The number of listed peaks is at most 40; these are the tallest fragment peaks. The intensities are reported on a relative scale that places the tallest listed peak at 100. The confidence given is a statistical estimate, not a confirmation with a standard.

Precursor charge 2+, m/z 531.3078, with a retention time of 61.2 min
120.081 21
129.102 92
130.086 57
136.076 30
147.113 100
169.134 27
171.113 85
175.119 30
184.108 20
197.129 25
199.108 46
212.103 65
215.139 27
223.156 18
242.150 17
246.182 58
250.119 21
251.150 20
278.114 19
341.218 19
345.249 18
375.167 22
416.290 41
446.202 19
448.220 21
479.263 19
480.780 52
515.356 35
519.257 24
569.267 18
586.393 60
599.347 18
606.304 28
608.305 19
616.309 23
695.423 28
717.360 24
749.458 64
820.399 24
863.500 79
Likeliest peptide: TPNYAVAVVK
P(correct): 0.90
Mods: none | Chemical formula: C49H80N12O14 | Calculated mass: 1060.5917 Da | Precursor mass error: +8.8 ppm | Share of listed intensity explained: 76% | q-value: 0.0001 | Protein's organism: Bombyx mori | Neutral mass: 1060.601 Da
Ions assigned: y_1-H2O (129.102) | y_1-NH3 (130.086) | imm Y (136.076) | y_1 (147.113) | a_2 (171.113) | internal PN-CO (184.108) | b_2 (199.108) | internal PN (212.103) | internal AVA (242.150) | y_2 (246.182) | internal NY-CO (250.119) | internal NY (278.114) | internal AVAV (341.218) | y_3 (345.249) | internal PNY (375.167) | y_4 (416.290) | internal PNYA (446.202) | internal NYAV (448.220) | y_9++ (480.780) | y_5 (515.356) | y_6 (586.393) | internal PNYAVA (616.309) | b_7 (717.360) | y_7 (749.458) | y_8 (863.500)

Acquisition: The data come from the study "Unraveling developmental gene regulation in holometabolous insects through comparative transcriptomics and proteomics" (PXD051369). The sample derives from Bombyx mori. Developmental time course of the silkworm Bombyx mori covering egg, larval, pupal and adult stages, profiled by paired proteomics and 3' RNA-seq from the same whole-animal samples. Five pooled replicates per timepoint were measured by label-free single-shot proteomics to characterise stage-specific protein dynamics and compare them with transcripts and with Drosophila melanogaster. The peptides result from digestion with trypsin. Note that the data were acquired on Orbitrap Exploris 480 with HCD fragmentation.